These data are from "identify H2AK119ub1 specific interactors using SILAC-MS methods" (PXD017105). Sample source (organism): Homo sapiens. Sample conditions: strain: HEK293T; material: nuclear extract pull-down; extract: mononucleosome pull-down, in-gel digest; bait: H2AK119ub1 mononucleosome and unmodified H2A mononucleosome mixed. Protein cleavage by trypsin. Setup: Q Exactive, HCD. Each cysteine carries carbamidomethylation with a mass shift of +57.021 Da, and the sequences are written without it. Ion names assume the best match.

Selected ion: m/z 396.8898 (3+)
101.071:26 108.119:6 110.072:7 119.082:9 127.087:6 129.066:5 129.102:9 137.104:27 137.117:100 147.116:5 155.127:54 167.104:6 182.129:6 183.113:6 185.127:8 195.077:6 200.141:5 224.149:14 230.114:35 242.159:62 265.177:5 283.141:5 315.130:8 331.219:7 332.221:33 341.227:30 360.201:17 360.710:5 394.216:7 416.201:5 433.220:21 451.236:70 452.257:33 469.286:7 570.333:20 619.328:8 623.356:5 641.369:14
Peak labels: y1 +K[+8.0142] at 155.13, y2 +S at 242.16, y3 +V at 341.23, y4 +Q at 469.29, y5 +T at 570.33, y6 +A at 641.37, b2 +K[+8.0142]Q at 265.18, b3 +E at 394.22, b4 +G at 451.24, b6 +PA at 619.33, y1-H2O at 137.12, y2-H2O at 224.15, y4-NH3 at 452.26, y6-H2O at 623.36, y7-H2O++ at 360.71, b8-NH3++ at 416.20, int(TQ) at 230.11, int(QEG) at 315.13, imm. Q at 101.07
Putative IDs:
#1 K[+8.0142]QEGPATQVSK[+8.0142] [99%]
Monoisotopic mass: 1187.6481 Da | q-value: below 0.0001 | Precursor neutral mass: 1187.648 Da | Order not shown by the fragments: K1-Q2